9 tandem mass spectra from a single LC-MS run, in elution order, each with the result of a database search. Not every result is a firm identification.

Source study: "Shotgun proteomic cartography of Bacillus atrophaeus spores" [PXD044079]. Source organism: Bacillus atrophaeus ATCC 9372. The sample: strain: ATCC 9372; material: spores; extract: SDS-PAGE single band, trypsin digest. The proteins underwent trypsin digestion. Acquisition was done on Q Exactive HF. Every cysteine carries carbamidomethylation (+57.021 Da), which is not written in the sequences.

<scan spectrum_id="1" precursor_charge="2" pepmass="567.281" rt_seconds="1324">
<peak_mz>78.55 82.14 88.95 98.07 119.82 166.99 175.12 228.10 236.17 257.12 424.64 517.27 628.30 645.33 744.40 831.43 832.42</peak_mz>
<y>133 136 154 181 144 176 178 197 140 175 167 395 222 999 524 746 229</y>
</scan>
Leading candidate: GSGTSVQEVNR
Match confidence: 99%
What each peak is: 175.12 -> y1; 517.27 -> y4; 628.30 -> y5-NH3; 645.33 -> y5; 744.40 -> y6; 831.43 -> y7

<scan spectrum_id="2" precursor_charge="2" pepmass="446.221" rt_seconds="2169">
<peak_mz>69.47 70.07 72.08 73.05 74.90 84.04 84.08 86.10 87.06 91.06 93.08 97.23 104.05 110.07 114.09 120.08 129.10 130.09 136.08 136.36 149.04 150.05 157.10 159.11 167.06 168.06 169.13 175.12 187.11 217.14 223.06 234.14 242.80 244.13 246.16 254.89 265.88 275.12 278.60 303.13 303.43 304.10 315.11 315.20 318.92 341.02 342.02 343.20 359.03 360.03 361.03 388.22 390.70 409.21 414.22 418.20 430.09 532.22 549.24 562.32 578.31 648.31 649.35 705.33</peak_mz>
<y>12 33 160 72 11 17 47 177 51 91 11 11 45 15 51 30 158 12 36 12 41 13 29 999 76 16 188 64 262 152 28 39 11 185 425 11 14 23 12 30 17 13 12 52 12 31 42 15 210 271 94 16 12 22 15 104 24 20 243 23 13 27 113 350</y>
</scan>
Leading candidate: SVGVMGDAR
Match confidence: 99%
What each peak is: 72.08 -> Imm-V; 104.05 -> Imm-M; 129.10 -> internal-VG-CO; 157.10 -> internal-VG; 159.11 -> a2; 175.12 -> y1; 187.11 -> b2; 244.13 -> b3; 246.16 -> y2; 275.12 -> y5(2+); 304.10 -> internal-MGD; 315.20 -> a4; 343.20 -> b4; 418.20 -> y4; 532.22 -> y5-NH3; 549.24 -> y5; 648.31 -> y6; 705.33 -> y7

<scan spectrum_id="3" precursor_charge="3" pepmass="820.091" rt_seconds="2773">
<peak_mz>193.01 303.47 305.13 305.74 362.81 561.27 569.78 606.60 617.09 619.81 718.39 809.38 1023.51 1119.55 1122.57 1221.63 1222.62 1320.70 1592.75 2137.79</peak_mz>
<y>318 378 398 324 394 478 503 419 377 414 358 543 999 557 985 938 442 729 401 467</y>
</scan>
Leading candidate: HANHGAVEGHKVVVTLTSYPEGR
Match confidence: 60%
What each peak is: 305.13 -> b3-H2O; 561.27 -> b11-NH3(2+); 569.78 -> b11(2+); 718.39 -> b14(2+); 809.38 -> y7; 1023.51 -> y9; 1122.57 -> y10; 1221.63 -> y11; 1320.70 -> y12

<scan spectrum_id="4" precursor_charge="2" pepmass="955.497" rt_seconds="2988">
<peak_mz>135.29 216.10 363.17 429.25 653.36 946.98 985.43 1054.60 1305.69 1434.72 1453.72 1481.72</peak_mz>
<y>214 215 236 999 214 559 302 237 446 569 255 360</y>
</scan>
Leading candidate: NTFIEHNEINRIPANK
Match confidence: 90%
What each peak is: 216.10 -> b2; 363.17 -> b3; 429.25 -> y4; 653.36 -> y11(2+); 946.98 -> precursor-NH3(2+); 985.43 -> b8; 1054.60 -> y9; 1305.69 -> y11; 1434.72 -> y12; 1481.72 -> b12

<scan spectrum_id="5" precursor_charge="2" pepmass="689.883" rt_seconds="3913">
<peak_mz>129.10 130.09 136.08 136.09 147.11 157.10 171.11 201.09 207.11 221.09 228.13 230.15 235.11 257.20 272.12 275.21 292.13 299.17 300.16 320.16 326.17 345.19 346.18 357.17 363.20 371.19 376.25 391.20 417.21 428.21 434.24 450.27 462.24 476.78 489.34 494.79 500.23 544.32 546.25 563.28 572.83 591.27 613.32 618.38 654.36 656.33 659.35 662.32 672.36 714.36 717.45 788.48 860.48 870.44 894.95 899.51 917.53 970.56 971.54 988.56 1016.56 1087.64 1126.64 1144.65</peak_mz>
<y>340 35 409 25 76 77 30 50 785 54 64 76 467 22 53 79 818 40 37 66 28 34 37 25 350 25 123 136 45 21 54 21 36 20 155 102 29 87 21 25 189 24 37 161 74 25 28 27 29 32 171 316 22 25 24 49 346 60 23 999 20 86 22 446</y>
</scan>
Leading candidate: AYGVAEAVELTKK
Match confidence: 99%
What each peak is: 129.10 -> y1-H2O; 130.09 -> y1-NH3; 136.08 -> Imm-Y; 147.11 -> y1; 157.10 -> internal-GV; 171.11 -> internal-VA; 201.09 -> internal-AE; 207.11 -> a2; 221.09 -> internal-YG; 228.13 -> internal-GVA; 230.15 -> internal-TK; 235.11 -> b2; 257.20 -> y2-H2O; 272.12 -> internal-AEA; 275.21 -> y2; 292.13 -> b3; 300.16 -> internal-VAE; 320.16 -> internal-YGV; 357.17 -> internal-GVAE; 363.20 -> a4; 371.19 -> internal-VAEA; 376.25 -> y3; 391.20 -> b4; 434.24 -> a5; 462.24 -> b5; 489.34 -> y4; 494.79 -> y9(2+); 544.32 -> y10(2+); 563.28 -> a6; 572.83 -> y11(2+); 591.27 -> b6; 618.38 -> y5; 654.36 -> y12(2+); 717.45 -> y6; 788.48 -> y7; 899.51 -> y8-H2O; 917.53 -> y8; 970.56 -> y9-H2O; 971.54 -> y9-NH3; 988.56 -> y9; 1087.64 -> y10; 1126.64 -> y11-H2O; 1144.65 -> y11

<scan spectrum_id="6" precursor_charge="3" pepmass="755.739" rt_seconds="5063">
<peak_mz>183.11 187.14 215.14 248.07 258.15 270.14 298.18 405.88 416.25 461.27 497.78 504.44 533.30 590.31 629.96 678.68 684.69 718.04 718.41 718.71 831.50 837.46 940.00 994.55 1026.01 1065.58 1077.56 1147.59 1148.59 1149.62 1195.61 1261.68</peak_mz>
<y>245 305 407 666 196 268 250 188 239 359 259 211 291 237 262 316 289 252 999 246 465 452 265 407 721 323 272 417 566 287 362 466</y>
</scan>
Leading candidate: ITTAEQKEAVEAYIKEVQSK
Match confidence: 90%
What each peak is: 187.14 -> a2; 215.14 -> b2; 298.18 -> b3-H2O; 416.25 -> y7(2+); 461.27 -> y4; 497.78 -> y8(2+); 533.30 -> y9(2+); 590.31 -> y5; 718.04 -> y19(3+); 718.41 -> y6; 831.50 -> y7; 940.00 -> y16(2+); 994.55 -> y8; 1065.58 -> y9

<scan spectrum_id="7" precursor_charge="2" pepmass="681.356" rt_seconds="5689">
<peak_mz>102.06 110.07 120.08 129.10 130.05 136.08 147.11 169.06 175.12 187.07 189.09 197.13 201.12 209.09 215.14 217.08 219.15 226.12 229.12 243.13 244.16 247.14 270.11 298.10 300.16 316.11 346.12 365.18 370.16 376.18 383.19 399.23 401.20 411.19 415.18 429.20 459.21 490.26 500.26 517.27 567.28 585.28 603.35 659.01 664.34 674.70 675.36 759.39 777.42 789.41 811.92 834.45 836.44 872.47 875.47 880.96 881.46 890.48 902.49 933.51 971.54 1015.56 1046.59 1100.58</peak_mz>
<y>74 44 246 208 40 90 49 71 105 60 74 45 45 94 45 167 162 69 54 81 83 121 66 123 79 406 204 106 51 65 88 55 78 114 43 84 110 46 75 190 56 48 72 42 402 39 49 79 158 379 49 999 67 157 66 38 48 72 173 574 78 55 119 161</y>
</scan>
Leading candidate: EGEIVGIFPSGTR
Match confidence: 99%
What each peak is: 102.06 -> a1; 120.08 -> Imm-F; 169.06 -> b2-H2O; 175.12 -> y1; 187.07 -> b2; 215.14 -> internal-EI-CO; 243.13 -> internal-EI; 298.10 -> b3-H2O; 300.16 -> internal-GEI; 316.11 -> b3; 401.20 -> a4; 411.19 -> b4-H2O; 429.20 -> b4; 517.27 -> y5; 567.28 -> b6-H2O; 664.34 -> y6; 777.42 -> y7; 834.45 -> y8; 933.51 -> y9; 1046.59 -> y10

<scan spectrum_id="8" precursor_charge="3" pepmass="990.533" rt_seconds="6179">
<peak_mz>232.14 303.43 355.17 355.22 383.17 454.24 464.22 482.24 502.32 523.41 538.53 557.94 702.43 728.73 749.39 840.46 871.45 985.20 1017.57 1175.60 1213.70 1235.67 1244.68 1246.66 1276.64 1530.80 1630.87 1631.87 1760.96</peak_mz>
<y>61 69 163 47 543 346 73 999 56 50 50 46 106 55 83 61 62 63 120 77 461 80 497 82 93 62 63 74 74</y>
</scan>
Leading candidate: TSGHVPGIIYGKETTNTPVSLDSIELIK
Match confidence: 90%
What each peak is: 355.17 -> a4; 383.17 -> b4; 464.22 -> b5-H2O; 482.24 -> b5; 502.32 -> y4; 702.43 -> y6; 749.39 -> b8; 871.45 -> y16-H2O(2+); 1017.57 -> y9; 1213.70 -> y11; 1235.67 -> y23-H2O(2+); 1244.68 -> y23(2+); 1630.87 -> y15; 1631.87 -> y15 13C

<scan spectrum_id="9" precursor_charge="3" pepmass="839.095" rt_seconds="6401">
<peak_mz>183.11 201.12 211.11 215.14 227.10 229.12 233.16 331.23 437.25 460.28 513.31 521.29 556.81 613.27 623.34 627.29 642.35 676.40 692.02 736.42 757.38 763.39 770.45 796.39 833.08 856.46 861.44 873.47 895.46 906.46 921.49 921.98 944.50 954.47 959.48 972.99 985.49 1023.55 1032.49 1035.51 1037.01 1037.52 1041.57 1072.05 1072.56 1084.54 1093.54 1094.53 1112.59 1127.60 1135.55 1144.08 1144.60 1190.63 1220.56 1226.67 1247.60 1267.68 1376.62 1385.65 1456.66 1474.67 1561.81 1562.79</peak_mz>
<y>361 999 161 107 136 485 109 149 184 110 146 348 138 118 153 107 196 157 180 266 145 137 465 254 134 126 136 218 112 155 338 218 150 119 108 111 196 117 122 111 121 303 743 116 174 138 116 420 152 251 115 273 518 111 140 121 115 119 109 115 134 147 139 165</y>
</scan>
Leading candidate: EVVDGGFHINTSFAPAHLYELAK
Match confidence: 99%
What each peak is: 201.12 -> a2; 211.11 -> b2-H2O; 229.12 -> b2; 331.23 -> y3; 437.25 -> y7(2+); 460.28 -> y4; 521.29 -> y9(2+); 556.81 -> y10(2+); 623.34 -> y5; 736.42 -> y6; 833.08 -> precursor-H2O(3+); 856.46 -> y7-NH3; 873.47 -> y7; 906.46 -> y16(2+); 954.47 -> b9; 1023.55 -> y9-H2O; 1041.57 -> y9; 1094.53 -> y20(2+); 1135.55 -> y21-NH3(2+); 1144.08 -> y21(2+); 1385.65 -> b13-H2O; 1456.66 -> b14-H2O; 1474.67 -> b14; 1561.81 -> y14
Further peaks fit a co-eluting peptide: LSAYKIPEIEFVDELPKNNLGK (3+, m/z 839.79): 676.40 -> b6; 770.45 -> y7; 1127.60 -> y10; 1226.67 -> y11